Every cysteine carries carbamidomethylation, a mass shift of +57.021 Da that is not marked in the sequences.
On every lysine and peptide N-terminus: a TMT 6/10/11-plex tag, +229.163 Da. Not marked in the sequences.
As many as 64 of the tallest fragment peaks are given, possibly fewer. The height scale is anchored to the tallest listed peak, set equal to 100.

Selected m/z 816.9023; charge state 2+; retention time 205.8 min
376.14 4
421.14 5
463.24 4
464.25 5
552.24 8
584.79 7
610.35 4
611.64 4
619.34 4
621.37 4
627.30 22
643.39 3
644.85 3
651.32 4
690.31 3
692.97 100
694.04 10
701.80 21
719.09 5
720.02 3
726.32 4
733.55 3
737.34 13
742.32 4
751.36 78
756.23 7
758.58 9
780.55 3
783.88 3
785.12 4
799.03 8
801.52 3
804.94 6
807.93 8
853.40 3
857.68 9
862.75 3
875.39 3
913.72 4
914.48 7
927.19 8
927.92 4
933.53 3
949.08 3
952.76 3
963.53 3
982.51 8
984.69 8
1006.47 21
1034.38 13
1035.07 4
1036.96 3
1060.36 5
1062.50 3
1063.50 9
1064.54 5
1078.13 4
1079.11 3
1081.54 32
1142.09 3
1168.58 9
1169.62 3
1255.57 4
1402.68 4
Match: SFYPEEVSSM(ox)VL
Confidence: very strong
Modifications: oxidation on M10; Molecular formula: C71[13C]4H114N13[15N]O24S; Calculated monoisotopic mass: 1631.7956 Da; Precursor mass error: -3.4 ppm; Bond coverage: 8 of 11; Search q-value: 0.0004; Peptide ends: one end was not made by the enzyme
What each peak is:
376.14 4 "n/a"
421.14 5 "n/a"
463.24 4 "n/a"
464.25 5 "b2"
552.24 8 "y5"
584.79 7 "n/a"
610.35 4 "n/a"
611.64 4 "n/a"
619.34 4 "n/a"
621.37 4 "n/a"
627.30 22 "b3"
643.39 3 "n/a"
644.85 3 "n/a"
651.32 4 "y6"
690.31 3 "n/a"
692.97 100 "n/a"
694.04 10 "n/a"
701.80 21 "n/a"
719.09 5 "n/a"
720.02 3 "n/a"
726.32 4 "n/a"
733.55 3 "n/a"
737.34 13 "n/a"
742.32 4 "n/a"
751.36 78 "n/a"
756.23 7 "n/a"
758.58 9 "n/a"
780.55 3 "n/a"
783.88 3 "n/a"
785.12 4 "n/a"
799.03 8 "n/a"
801.52 3 "n/a"
804.94 6 "n/a"
807.93 8 "p-H2O++"
853.40 3 "b5"
857.68 9 "n/a"
862.75 3 "n/a"
875.39 3 "n/a"
913.72 4 "n/a"
914.48 7 "n/a"
927.19 8 "n/a"
927.92 4 "n/a"
933.53 3 "n/a"
949.08 3 "n/a"
952.76 3 "n/a"
963.53 3 "n/a"
982.51 8 "b6"
984.69 8 "n/a"
1006.47 21 "y9"
1034.38 13 "n/a"
1035.07 4 "n/a"
1036.96 3 "n/a"
1060.36 5 "n/a"
1062.50 3 "n/a"
1063.50 9 "b7-H2O"
1064.54 5 "b7-H2O iso1"
1078.13 4 "n/a"
1079.11 3 "n/a"
1081.54 32 "b7"
1142.09 3 "n/a"
1168.58 9 "b8"
1169.62 3 "n/a"
1255.57 4 "b9"
1402.68 4 "b10"

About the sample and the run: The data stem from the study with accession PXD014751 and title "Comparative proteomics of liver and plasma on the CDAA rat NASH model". The sample was sourced from Rattus norvegicus. Experimental condition: strain: Han Wistar (RjHan:WI); time: 12 weeks on diet; diet: CDAA and CSAA animals mixed in one TMT plex. Digested with trypsin. Spectra were recorded on Orbitrap Fusion Lumos using CID fragmentation. MS2 resolution: low (0.5 m/z tolerance).